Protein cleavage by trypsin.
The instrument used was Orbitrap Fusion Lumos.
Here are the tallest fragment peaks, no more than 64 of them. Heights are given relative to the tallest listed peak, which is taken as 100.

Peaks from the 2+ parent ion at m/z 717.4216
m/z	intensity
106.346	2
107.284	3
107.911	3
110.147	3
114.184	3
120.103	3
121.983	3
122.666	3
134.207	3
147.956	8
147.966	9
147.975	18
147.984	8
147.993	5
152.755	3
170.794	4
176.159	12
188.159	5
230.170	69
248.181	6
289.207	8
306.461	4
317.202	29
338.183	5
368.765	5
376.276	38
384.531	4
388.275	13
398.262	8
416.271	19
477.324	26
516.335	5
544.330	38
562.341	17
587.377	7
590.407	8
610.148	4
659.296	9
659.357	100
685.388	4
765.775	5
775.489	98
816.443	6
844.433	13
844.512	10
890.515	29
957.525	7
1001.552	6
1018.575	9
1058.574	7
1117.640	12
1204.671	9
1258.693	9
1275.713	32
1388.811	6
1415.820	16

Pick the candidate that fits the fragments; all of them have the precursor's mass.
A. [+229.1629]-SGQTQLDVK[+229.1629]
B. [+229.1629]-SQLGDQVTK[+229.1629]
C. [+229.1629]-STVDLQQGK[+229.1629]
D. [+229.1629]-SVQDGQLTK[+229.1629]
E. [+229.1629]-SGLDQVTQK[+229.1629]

D. Matched b and y ions stand at 4 for A, 6 for B, 5 for C, 14 for D and 4 for E.

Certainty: very strong
Fragment assignments:
m/z 230.17: tag ion
m/z 289.21: a1
m/z 317.20: b1
m/z 376.28: y1
m/z 388.28: a2
m/z 398.26: b2-H2O
m/z 416.27: b2
m/z 477.32: y2
m/z 516.34: a3
m/z 544.33: b3
m/z 590.41: y3
m/z 659.36: b4
m/z 775.49: y5
m/z 816.44: a6
m/z 844.43: b6
m/z 890.52: y6
m/z 957.53: b7
m/z 1001.55: y7-NH3
m/z 1018.58: y7
m/z 1058.57: b8
m/z 1117.64: y8